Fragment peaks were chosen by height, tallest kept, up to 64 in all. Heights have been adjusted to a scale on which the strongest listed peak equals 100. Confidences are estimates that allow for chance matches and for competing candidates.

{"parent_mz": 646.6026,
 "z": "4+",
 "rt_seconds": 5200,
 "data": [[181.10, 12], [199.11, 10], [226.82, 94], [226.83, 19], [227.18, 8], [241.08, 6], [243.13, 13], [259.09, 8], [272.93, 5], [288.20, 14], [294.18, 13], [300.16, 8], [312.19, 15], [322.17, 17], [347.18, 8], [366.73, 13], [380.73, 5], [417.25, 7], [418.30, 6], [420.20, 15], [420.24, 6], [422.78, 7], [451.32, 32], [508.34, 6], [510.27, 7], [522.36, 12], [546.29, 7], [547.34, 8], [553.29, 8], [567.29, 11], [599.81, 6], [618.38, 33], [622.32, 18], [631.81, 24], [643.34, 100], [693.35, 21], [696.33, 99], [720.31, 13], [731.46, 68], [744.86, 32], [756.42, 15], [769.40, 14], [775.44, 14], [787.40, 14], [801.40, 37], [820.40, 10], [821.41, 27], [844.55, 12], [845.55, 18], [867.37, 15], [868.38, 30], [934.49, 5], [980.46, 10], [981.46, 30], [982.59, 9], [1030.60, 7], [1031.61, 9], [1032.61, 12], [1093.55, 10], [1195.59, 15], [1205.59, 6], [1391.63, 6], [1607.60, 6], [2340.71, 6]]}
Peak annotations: 288.20 = y2 | 322.17 = y5²⁺ | 417.25 = y3 | 510.27 = b6²⁺ | 546.29 = y4 | 567.29 = b7²⁺ | 631.81 = b8²⁺ | 643.34 = y5 | 696.33 = b9²⁺ | 744.86 = b10²⁺ | 756.42 = y6 | 775.44 = b4 | 801.40 = b11²⁺ | 982.59 = y8
Shortlist:
1. [+304.2071]-VFHSPM[+15.9949]NEEPLLLIPEELR [99%]
Theoretical neutral mass: 2582.3739 Da
Bond coverage: 12 of 18
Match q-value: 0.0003
From protein: Serine protein kinase (prkA, Q6MR70)
Protein positions: 168-186
Stretches of unproven order: V1-S4, P5-M6, L18-R19

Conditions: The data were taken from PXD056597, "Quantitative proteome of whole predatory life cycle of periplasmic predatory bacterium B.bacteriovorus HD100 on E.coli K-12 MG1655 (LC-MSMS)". Organism: Bdellovibrio bacteriovorus HD100. Protein digestion was performed with trypsin. Instrument = Orbitrap Fusion Lumos.